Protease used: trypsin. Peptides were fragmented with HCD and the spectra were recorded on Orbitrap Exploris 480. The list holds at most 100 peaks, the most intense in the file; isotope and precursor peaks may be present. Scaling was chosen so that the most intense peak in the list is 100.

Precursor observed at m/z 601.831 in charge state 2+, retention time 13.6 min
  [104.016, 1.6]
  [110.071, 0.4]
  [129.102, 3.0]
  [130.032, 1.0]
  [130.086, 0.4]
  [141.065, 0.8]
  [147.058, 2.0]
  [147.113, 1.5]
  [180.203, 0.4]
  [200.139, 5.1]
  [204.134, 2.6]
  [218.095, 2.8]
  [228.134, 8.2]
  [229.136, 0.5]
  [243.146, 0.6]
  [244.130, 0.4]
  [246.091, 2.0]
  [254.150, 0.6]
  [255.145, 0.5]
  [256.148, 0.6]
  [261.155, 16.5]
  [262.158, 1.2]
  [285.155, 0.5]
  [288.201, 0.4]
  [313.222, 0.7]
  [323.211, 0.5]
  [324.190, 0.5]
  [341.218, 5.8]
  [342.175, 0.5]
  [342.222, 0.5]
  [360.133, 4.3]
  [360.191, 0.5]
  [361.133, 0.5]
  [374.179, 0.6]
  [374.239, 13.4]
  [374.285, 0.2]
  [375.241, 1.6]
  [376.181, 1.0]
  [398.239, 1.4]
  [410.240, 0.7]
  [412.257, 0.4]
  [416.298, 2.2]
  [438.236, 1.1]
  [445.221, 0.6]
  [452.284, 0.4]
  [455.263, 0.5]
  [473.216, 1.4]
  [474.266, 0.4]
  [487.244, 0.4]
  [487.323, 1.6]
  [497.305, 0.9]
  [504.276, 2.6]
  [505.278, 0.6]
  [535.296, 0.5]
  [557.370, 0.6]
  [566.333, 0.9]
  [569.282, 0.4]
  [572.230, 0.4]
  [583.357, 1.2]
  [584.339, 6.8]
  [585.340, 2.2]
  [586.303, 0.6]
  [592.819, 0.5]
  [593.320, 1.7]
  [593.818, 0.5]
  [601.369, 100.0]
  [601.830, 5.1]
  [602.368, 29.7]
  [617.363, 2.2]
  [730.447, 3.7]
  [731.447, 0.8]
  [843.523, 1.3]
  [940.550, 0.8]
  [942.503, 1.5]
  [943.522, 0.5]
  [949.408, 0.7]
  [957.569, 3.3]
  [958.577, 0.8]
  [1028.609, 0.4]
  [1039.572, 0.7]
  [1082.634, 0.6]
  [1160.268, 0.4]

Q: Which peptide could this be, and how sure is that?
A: C[Propionamide]ANILIKDNK [strong, 90%]

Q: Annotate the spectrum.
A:
129.102  y1-H2O
130.086  y1-NH3
147.058  a1
147.113  y1
200.139  int NI-CO
218.095  a2
228.134  int NI
229.136  int NI 13C
243.146  y2-H2O
244.130  y2-NH3
246.091  b2
261.155  y2
262.158  y2 13C
341.218  int NIL
342.222  int NIL 13C
360.133  b3
376.181  y3
412.257  int ANIL
445.221  a4
473.216  b4
487.244  y4-NH3
504.276  y4
505.278  y4 13C
569.282  b5-NH3
586.303  b5
592.819  p-H2O++
593.320  p-NH3++
593.818  p-NH3++ 13C
601.830  p++
617.363  y5
730.447  y6
731.447  y6 13C
843.523  y7
940.550  y8-NH3
942.503  b8
957.569  y8
958.577  y8 13C
1028.609  y9

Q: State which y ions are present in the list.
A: y1, y2, y3, y4, y5, y6, y7, y8 and y9.

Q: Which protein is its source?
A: Alpha-1,3-galactosidase B (glaB, B2UNU8), residues 759 to 768.

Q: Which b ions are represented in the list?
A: b2, b3, b4, b5 and b8.

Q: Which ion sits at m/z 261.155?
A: m/z 261.155 = y2; the last 2 residues (NK), charge 1+.